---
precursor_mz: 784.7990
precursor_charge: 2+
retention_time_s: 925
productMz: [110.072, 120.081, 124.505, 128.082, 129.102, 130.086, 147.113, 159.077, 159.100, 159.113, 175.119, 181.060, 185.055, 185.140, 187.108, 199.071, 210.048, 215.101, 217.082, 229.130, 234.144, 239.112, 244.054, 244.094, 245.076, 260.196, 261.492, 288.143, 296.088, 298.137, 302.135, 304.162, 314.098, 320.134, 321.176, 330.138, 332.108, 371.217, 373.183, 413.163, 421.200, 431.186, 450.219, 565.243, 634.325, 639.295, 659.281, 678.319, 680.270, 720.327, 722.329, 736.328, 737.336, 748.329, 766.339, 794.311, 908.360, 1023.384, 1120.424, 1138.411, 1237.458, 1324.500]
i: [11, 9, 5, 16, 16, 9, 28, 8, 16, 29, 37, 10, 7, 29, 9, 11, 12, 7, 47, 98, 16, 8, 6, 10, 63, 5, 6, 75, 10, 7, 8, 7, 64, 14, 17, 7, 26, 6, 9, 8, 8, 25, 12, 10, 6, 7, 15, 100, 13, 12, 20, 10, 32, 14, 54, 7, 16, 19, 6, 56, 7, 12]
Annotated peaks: y1 +K (147.11); y2 +S (234.14); y3 +S (321.18); y4 +E (450.22); y5 +D (565.24); y6 +D (680.27); y7 +N (794.31); y8 +N (908.36); y9 +D (1023.38); y10 +D (1138.41); y12 +SV (1324.50); b2 +DE (245.08); b3 +S (332.11); y1-H2O (129.10); y1-NH3 (130.09); b3-H2O (314.10); b4-H2O (413.16); a2 (217.08); internal SVD (302.14)
Best hit: DESVDDNNDDESSK
How sure: 0.99
Lower-ranked matches: none in contention
Formula: C58H89N17O34; Monoisotopic mass: 1567.5758 Da; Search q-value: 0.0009; Neutral mass: 1567.583 Da

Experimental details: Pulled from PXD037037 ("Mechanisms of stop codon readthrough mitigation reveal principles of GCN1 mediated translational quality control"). Species listed for the study: Caenorhabditis elegans and Homo sapiens. Digestion: trypsin. The peptide ions were fragmented by HCD; the mass spectrometer was Q Exactive HF.